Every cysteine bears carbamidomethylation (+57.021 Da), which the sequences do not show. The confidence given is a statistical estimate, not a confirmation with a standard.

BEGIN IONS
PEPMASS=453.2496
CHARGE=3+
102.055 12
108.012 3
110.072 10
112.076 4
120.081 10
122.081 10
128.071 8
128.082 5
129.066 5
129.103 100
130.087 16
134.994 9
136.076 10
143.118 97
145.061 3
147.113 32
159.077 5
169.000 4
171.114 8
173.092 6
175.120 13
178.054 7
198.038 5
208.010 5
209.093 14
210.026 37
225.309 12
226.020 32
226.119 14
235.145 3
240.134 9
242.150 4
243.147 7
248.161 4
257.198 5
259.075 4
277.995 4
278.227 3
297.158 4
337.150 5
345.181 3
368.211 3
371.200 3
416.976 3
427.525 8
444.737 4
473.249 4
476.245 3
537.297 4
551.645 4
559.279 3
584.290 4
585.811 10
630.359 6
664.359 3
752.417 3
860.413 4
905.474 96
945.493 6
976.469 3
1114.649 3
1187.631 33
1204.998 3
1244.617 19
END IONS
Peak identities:
imm H 110.07
imm F 120.08
y1-H2O 129.10
y1-NH3 130.09
a2 143.12
y1 147.11
b2 171.11
y3-NH3^2+ 173.09
y2 248.16
y3-NH3 345.18
b7^2+ 368.21
y7^2+ 444.74
y8^2+ 473.25
y4 476.25
y9^2+ 537.30
y10-NH3^2+ 585.81
y8 945.49
y10 1187.63
Peptide call: GINKGHKFNNTK - near certain
Modifications: none | Formula: C59H96N20O17 | Share of listed intensity explained: 45% | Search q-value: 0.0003 | Measured neutral mass: 1356.727 Da

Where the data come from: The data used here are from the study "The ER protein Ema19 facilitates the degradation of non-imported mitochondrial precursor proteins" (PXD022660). Species listed for the study: Chlamydomonas reinhardtii and Saccharomyces cerevisiae. The study asks how the ER membrane protein Ema19 affects the fate of mitochondrial precursor proteins that fail to be imported in yeast. Recorded for this sample: material: cell lysate; medium: full medium with 2% glucose; extract: GFP-Trap co-immunoprecipitation, on-bead tryptic digest. Enzyme used for proteolysis: trypsin. Instrument used: Q Exactive HF. Fragment peaks have been charge-reduced to 1+ wherever their charge could be determined.